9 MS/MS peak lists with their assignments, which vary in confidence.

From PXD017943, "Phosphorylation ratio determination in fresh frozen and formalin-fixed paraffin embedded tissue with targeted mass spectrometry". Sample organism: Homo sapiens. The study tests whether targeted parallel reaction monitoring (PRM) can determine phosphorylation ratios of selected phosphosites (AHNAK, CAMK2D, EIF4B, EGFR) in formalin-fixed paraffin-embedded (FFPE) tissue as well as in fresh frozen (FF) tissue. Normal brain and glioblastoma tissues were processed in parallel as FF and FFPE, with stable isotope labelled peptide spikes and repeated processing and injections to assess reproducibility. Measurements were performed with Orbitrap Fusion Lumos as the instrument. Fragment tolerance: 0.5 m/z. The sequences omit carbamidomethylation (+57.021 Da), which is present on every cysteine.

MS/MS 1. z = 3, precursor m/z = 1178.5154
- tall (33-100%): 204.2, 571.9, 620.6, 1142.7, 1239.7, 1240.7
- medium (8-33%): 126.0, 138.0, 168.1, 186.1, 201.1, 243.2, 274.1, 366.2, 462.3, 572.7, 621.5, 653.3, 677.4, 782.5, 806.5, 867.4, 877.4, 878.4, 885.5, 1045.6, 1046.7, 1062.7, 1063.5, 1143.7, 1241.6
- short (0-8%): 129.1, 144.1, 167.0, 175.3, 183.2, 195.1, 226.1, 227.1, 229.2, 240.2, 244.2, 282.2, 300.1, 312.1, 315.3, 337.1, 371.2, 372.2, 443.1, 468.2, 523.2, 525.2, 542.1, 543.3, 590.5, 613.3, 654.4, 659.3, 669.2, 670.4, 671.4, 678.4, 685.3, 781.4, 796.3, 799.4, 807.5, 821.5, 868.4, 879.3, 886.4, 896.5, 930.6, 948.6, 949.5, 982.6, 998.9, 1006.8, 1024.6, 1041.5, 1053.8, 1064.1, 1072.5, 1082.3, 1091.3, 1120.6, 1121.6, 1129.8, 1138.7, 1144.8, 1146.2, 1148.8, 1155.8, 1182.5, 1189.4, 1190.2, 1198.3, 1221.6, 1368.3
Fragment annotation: 175.3 -> y(1), 462.3 -> y(4), 590.5 -> y(5), 677.4 -> y(6), 806.5 -> y(7), 877.4 -> y(8), 948.6 -> y(9), 1045.6 -> y(10), 1142.7 -> y(11), 571.9 -> y(11)++, 1239.7 -> y(12), 620.6 -> y(12)++, 1062.7 -> y(20)++, 1368.3 -> y(25)++, 229.2 -> b(2), 300.1 -> b(3), 671.4 -> b(6), 799.4 -> b(7), 1041.5 -> b(9), 930.6 -> y(9)-H2O, 282.2 -> b(3)-H2O, 525.2 -> b(5)-H2O, 653.3 -> b(6)-H2O, 781.4 -> b(7)-H2O, 782.5 -> b(7)-NH3, 896.5 -> b(8)-NH3, 201.1 -> a(2), 678.4 -> y(6) iso1, 807.5 -> y(7) iso1, 878.4 -> y(8) iso1, 1046.7 -> y(10) iso1, 1143.7 -> y(11) iso1, 1240.7 -> y(12) iso1
Proposed peptides:
  EVAENQQNQSS(ph)DPEEEKGSQPPPAAESQSSLR [0.50]
  EVAENQQNQS(ph)SDPEEEKGSQPPPAAESQSSLR [0.45]

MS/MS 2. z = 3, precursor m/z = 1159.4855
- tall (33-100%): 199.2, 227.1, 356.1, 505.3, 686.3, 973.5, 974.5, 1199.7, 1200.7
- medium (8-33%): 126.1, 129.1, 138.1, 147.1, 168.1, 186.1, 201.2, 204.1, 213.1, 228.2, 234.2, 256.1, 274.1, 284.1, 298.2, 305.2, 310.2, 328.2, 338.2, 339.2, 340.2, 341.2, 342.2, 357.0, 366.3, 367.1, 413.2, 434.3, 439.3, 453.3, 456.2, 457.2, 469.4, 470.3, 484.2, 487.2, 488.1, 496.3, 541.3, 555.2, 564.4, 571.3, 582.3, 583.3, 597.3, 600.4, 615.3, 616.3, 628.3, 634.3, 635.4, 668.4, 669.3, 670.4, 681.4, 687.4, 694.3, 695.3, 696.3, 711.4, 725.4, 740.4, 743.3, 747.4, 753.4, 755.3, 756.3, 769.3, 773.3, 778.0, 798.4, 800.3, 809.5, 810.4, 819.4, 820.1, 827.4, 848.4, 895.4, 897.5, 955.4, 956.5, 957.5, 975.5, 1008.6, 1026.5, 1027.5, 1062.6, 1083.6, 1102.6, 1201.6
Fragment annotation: none made
Proposed peptides: not identified

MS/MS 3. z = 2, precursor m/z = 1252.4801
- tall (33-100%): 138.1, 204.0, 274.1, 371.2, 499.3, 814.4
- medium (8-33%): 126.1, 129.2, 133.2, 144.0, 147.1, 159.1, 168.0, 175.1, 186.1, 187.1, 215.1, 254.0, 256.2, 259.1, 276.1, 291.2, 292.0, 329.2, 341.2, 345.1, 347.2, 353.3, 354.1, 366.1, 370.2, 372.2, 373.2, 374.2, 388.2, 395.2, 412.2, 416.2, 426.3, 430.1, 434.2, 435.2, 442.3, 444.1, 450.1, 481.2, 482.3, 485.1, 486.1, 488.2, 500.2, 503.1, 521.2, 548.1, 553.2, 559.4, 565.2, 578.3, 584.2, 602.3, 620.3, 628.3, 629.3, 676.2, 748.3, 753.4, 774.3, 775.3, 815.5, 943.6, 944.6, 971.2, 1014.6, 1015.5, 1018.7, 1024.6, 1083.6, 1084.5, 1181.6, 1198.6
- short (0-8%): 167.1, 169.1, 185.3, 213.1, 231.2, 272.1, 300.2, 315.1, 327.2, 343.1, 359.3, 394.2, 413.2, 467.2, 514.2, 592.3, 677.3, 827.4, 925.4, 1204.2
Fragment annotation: 175.1 -> y(1), 371.2 -> y(3), 499.3 -> y(4), 628.3 -> y(5), 814.4 -> y(6), 1014.6 -> y(8), 1181.6 -> y(9), 274.1 -> b(3), 434.2 -> b(4), 521.2 -> b(5), 620.3 -> b(6), 748.3 -> b(7), 353.3 -> y(3)-H2O, 482.3 -> y(4)-NH3, 925.4 -> y(7)-H2O, 1083.6 -> y(9)-H3PO4, 1198.6 -> y(10)-H3PO4, 416.2 -> b(4)-H2O, 503.1 -> b(5)-H2O, 602.3 -> b(6)-H2O, 592.3 -> a(6), 256.2 -> y(2)-H2O or b(3)-H2O, 943.6 -> y(7) or y(16)-H3PO4++, 372.2 -> y(3) iso1, 500.2 -> y(4) iso1, 629.3 -> y(5) iso1, 815.5 -> y(6) iso1, 1015.5 -> y(8) iso1
Proposed peptides:
  SADCSVQTDDEDS(ph)AEWEQPVR [0.90]
  SADCSVQT(ph)DDEDSAEWEQPVR [0.05]

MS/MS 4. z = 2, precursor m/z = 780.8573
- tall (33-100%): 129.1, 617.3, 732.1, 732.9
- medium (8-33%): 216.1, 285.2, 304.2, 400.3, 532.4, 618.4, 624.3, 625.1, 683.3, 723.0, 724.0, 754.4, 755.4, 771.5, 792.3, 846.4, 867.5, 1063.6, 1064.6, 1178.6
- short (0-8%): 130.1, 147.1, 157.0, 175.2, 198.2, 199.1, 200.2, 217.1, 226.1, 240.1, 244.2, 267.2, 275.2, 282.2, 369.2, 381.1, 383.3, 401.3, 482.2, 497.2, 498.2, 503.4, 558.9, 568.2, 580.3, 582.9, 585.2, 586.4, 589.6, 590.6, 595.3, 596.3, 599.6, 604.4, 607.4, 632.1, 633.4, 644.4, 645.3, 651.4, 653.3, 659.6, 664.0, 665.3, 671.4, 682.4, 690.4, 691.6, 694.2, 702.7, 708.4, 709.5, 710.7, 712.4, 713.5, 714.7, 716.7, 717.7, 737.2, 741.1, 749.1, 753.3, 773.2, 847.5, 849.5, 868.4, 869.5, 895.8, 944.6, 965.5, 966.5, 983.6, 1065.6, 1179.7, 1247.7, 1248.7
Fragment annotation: 175.2 -> y(1), 304.2 -> y(2), 617.3 -> y(5), 754.4 -> y(6), 867.5 -> y(7), 966.5 -> y(8), 1063.6 -> y(9), 532.4 -> y(9)++, 1178.6 -> y(10), 216.1 -> b(2), 383.3 -> b(3), 498.2 -> b(4), 595.3 -> b(5), 944.6 -> b(8), 849.5 -> y(7)-H2O, 1247.7 -> y(11)-H3PO4, 624.3 -> y(11)-H3PO4++, 198.2 -> b(2)-H2O, 285.2 -> b(3)-H3PO4, 400.3 -> b(4)-H3PO4, 497.2 -> b(5)-H3PO4, 596.3 -> b(6)-H3PO4, 709.5 -> b(7)-H3PO4, 846.4 -> b(8)-H3PO4, 732.1 -> precursor-H3PO4++, 401.3 -> b(4)-H3PO4 iso1, 618.4 -> y(5) iso1, 755.4 -> y(6) iso1, 847.5 -> b(8)-H3PO4 iso1, 868.4 -> y(7) iso1, 1064.6 -> y(9) iso1, 1179.7 -> y(10) iso1, 1248.7 -> y(11)-H3PO4 iso1
Proposed peptides:
  SKS(ph)DPVLHPSEER [0.98]

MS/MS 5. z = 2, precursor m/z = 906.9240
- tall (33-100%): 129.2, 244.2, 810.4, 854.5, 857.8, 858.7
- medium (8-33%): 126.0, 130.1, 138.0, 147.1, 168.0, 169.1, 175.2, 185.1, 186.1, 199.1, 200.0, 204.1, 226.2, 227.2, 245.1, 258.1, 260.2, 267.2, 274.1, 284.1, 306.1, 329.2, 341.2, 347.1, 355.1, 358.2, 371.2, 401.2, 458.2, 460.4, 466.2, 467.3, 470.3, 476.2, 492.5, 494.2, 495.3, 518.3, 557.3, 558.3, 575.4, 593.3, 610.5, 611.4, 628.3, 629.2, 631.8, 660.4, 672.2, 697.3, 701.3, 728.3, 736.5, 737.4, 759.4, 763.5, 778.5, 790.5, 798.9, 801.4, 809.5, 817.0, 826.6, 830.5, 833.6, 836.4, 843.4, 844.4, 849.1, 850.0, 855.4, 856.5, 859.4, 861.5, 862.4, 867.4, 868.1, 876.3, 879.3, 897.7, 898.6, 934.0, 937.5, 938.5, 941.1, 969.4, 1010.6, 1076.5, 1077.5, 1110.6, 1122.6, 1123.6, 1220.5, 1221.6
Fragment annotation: 147.1 -> y(1), 244.2 -> y(2), 470.3 -> y(4), 557.3 -> y(5), 628.3 -> y(6), 854.5 -> y(8), 518.3 -> y(9)++, 1220.5 -> y(11), 660.4 -> y(12)++, 347.1 -> b(4), 494.2 -> b(5), 593.3 -> b(6), 778.5 -> b(8), 129.2 -> y(1)-H2O, 226.2 -> y(2)-H2O, 836.4 -> y(8)-H2O, 937.5 -> y(9)-H3PO4, 1122.6 -> y(11)-H3PO4, 258.1 -> b(3)-H2O, 329.2 -> b(4)-H2O, 476.2 -> b(5)-H2O, 575.4 -> b(6)-H2O, 861.5 -> b(9)-H3PO4, 466.2 -> a(5), 857.8 -> precursor-H3PO4++, 558.3 -> y(5) iso1, 629.2 -> y(6) iso1, 855.4 -> y(8) iso1, 862.4 -> b(9)-H3PO4 iso1, 938.5 -> y(9)-H3PO4 iso1
Proposed peptides:
  TSSAFVGKT(ph)PEASPEPK [0.99]

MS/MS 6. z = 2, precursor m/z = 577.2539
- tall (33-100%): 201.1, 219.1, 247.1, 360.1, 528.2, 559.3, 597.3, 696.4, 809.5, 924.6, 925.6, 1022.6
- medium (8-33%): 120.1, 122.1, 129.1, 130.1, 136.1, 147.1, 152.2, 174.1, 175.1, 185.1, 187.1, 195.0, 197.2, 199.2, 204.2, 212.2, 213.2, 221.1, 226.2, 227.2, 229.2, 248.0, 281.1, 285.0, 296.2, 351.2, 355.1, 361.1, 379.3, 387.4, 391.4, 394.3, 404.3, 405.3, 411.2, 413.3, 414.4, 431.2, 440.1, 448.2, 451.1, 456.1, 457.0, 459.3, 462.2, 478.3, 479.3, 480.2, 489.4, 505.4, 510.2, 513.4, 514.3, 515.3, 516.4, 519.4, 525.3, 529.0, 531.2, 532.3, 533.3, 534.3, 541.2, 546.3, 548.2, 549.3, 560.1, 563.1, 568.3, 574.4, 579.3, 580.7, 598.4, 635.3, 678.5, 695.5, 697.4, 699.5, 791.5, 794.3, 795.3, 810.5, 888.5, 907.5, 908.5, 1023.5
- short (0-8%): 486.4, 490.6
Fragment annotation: 147.1 -> y(1), 204.2 -> y(2), 351.2 -> y(3), 514.3 -> y(4), 695.5 -> y(5), 794.3 -> y(6), 907.5 -> y(7), 1022.6 -> y(8), 247.1 -> b(2), 360.1 -> b(3), 459.3 -> b(4), 129.1 -> y(1)-H2O, 597.3 -> y(5)-H3PO4, 696.4 -> y(6)-H3PO4, 809.5 -> y(7)-H3PO4, 924.6 -> y(8)-H3PO4, 229.2 -> b(2)-H2O, 219.1 -> a(2), 528.2 -> precursor-H3PO4++, 568.3 -> precursor-H2O++, 120.1 -> immonium F, 136.1 -> immonium Y, 361.1 -> b(3) iso1, 598.4 -> y(5)-H3PO4 iso1, 697.4 -> y(6)-H3PO4 iso1, 810.5 -> y(7)-H3PO4 iso1, 908.5 -> y(7) iso1, 925.6 -> y(8)-H3PO4 iso1, 1023.5 -> y(8) iso1
Proposed peptides:
  MDLVT(ph)YFGK [0.99]

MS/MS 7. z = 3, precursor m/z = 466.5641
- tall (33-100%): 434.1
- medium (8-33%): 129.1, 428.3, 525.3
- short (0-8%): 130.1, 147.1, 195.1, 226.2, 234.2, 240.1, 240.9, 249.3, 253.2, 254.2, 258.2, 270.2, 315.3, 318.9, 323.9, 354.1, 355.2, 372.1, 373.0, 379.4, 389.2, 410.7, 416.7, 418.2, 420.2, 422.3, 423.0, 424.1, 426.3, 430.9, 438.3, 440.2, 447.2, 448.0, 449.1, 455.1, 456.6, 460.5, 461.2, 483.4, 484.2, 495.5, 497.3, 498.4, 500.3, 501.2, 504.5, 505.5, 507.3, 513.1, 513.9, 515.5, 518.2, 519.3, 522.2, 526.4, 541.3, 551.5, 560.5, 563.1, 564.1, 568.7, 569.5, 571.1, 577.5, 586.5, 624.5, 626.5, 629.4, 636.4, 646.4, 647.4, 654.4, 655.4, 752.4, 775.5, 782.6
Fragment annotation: 147.1 -> y(1), 389.2 -> y(3), 518.2 -> y(4), 646.4 -> y(5), 323.9 -> y(5)++, 752.4 -> b(6), 129.1 -> y(1)-H2O, 500.3 -> y(4)-H2O, 426.3 -> b(4)-H3PO4, 525.3 -> b(5)-H3PO4, 654.4 -> b(6)-H3PO4, 577.5 -> b(10)-H3PO4++, 434.1 -> precursor-H3PO4+++, 519.3 -> y(4) iso1, 526.4 -> b(5)-H3PO4 iso1, 647.4 -> y(5) iso1, 655.4 -> b(6)-H3PO4 iso1
Proposed peptides:
  IRS(ph)SVEKENQK [0.60]
  IRSS(ph)VEKENQK [0.40]

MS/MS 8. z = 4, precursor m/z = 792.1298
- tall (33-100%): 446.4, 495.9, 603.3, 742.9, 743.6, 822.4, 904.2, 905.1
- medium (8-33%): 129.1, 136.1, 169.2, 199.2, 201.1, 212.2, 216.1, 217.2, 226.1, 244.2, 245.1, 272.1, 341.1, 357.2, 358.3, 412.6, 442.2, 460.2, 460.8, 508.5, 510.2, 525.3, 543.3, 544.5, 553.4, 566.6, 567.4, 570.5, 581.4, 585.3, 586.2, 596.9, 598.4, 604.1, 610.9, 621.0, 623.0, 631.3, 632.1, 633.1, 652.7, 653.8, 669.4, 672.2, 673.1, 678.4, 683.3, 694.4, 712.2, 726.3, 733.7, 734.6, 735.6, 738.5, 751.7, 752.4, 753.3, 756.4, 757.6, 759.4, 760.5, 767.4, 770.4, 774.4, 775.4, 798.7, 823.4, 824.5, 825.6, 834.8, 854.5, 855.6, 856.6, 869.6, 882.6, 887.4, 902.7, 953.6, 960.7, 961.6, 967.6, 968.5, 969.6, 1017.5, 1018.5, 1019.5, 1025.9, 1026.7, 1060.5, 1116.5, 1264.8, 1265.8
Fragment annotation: 357.2 -> y(3), 598.4 -> y(5), 824.5 -> y(7), 953.6 -> y(8), 1264.8 -> y(11), 798.7 -> y(14)++, 904.2 -> y(16)++, 603.3 -> y(16)+++, 1025.9 -> y(18)++, 201.1 -> b(2), 1017.5 -> b(9), 1116.5 -> b(10), 129.1 -> y(1)-H2O, 743.6 -> y(20)-H2O+++, 822.4 -> b(8)-H3PO4, 1018.5 -> b(10)-H3PO4, 631.3 -> b(12)-H3PO4++, 902.7 -> b(17)-H3PO4++, 581.4 -> b(5) or y(5)-NH3, 823.4 -> b(8)-H3PO4 iso1, 825.6 -> y(7) iso1, 1019.5 -> b(10)-H3PO4 iso1, 1265.8 -> y(11) iso1
Proposed peptides:
  VTNHEDGS(ph)PVNEPNETTPLTEPEKLPLK [0.98]

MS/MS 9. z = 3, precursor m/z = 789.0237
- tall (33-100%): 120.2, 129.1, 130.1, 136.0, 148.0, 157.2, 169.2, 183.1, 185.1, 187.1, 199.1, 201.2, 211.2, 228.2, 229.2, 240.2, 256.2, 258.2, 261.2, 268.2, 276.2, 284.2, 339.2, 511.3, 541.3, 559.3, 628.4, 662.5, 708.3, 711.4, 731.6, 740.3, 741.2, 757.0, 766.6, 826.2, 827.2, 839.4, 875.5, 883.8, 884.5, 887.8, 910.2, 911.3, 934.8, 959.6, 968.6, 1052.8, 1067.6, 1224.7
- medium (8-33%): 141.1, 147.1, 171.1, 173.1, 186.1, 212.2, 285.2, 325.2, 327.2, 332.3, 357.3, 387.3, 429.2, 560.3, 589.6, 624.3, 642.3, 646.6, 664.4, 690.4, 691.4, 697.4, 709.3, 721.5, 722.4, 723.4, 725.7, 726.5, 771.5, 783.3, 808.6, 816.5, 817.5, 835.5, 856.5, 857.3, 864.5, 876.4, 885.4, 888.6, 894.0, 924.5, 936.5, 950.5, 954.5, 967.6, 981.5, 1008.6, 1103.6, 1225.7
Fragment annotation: 148.0 -> y(1), 261.2 -> y(2), 332.3 -> y(3), 258.2 -> b(2), 387.3 -> b(3), 1103.6 -> b(12), 721.5 -> b(16)-H3PO4++, 1008.6 -> b(21)-H2O++, 883.8 -> b(18)++ or b(19)-H3PO4++, 783.3 -> precursor-H2O+++
Proposed peptides:
  EKEAAGGNDSSGATS(ph)PINPAVALE [0.50]
  EKEAAGGNDSS(ph)GATSPINPAVALE [0.25]
  EKEAAGGNDSSGAT(ph)SPINPAVALE [0.15]
  EKEAAGGNDS(ph)SGATSPINPAVALE [0.10]